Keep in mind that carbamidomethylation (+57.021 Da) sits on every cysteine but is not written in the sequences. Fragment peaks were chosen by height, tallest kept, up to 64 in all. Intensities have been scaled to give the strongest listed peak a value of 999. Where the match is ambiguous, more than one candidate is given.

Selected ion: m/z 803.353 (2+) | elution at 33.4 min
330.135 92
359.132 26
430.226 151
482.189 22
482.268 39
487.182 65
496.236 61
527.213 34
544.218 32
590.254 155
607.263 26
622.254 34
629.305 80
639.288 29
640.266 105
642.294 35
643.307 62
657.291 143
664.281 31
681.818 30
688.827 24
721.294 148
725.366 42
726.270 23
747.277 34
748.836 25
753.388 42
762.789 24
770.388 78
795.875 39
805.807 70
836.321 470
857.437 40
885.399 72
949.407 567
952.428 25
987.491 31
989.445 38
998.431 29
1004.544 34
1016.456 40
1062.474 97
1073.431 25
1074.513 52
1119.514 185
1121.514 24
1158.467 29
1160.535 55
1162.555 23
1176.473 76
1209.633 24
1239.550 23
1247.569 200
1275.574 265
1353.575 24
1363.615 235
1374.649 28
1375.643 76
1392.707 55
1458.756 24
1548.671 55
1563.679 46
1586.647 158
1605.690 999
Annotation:
430.226,y4
590.254,y5 +C
721.294,y6 +M
836.321,y7 +D
949.407,y8 +L
1062.474,y9 +L
1119.514,y10 +G
1247.569,y11 +Q
1548.671,y13 +WD
359.132,b3 +GWD
487.182,b4 +Q
544.218,b5 +G
657.291,b6 +L
770.388,b7 +L
885.399,b8 +D
1016.456,b9 +M
1176.473,b10 +C
639.288,b6-H2O
640.266,b6-NH3
998.431,b9-H2O
1158.467,b10-H2O
1605.690,p
Candidate: GWDQGLLDMCPGEK
Chance of being right: 0.99
Mods: only the fixed ones
Chemical formula: C68H104N18O23S2
Bonds covered: 9 of 13
From protein: peptidylprolyl isomerase (PDIGIT_LOCUS9289, A0A9W4UK78)
Location: 82-95
Stretches of unproven order: W2-D3, P11-K14
Probably co-isolated: NDVDSSETLFDFSK, 2+, precursor 802.36. Ions: y4 496.236, y5 643.307, b7 747.277, y7 857.437, y10 1160.535

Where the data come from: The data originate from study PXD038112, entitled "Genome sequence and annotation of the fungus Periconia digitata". The analysed material came from Periconia digitata. The sample: strain: Y3 (CNCM I-4278); material: mycelium. Digestion of the proteins employed trypsin. Spectra from timsTOF Pro.